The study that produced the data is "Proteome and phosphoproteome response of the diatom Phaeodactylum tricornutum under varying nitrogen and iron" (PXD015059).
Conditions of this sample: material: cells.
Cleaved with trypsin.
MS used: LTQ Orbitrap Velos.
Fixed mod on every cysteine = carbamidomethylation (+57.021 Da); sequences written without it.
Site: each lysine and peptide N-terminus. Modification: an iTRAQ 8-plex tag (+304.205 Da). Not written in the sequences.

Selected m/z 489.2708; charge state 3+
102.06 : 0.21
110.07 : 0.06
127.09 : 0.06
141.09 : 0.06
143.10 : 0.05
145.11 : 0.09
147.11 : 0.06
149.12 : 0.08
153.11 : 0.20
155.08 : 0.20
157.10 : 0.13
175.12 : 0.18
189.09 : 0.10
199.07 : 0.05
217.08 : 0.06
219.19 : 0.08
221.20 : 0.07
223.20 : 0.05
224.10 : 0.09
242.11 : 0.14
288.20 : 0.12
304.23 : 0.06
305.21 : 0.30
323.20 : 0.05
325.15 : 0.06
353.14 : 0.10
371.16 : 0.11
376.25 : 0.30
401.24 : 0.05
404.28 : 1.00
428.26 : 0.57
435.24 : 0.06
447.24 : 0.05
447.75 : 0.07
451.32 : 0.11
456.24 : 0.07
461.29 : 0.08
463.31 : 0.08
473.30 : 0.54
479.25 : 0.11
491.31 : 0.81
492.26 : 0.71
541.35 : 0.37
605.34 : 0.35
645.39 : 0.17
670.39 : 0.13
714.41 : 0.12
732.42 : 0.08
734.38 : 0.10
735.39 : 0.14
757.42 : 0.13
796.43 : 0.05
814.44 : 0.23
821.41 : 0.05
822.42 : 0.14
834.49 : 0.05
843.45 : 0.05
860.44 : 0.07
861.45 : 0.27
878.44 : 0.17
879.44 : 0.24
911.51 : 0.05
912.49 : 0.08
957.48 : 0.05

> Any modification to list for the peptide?
Yes, the following: oxidation on M9.

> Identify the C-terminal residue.
That is arginine (R).

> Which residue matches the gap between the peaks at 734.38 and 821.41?
Gap 87.03: serine (S), residue mass 87.03.

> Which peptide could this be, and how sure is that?
VSPGSELGM[Oxidation]LR - 99%

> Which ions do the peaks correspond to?
175.12 (y1), 288.20 (y2), 435.24 (y3), 492.26 (y4), 605.34 (y5), 734.38 (y6), 821.41 (y7), 878.44 (y8), 404.28 (b1), 491.31 (b2), 645.39 (b4), 732.42 (b5), 861.45 (b6), 428.26 (y4-CH4SO), 541.35 (y5-CH4SO), 670.39 (y6-CH4SO), 757.42 (y7-CH4SO), 814.44 (y8-CH4SO), 860.44 (y8-H2O), 957.48 (y9-H2O), 479.25 (y9-H2O(2+)), 473.30 (b2-H2O), 714.41 (b5-H2O), 843.45 (b6-H2O), 463.31 (a2), 127.09 (internal-PG-CO), 155.08 (internal-PG), 189.09 (internal-SE-CO), 199.07 (internal-SE-H2O), 217.08 (internal-SE), 224.10 (internal-SPG-H2O), 242.11 (internal-SPG), 371.16 (internal-PGSE), 102.06 (Imm-E)

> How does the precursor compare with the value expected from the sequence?
A theoretical m/z of 489.2710 puts the error at -0.5 ppm.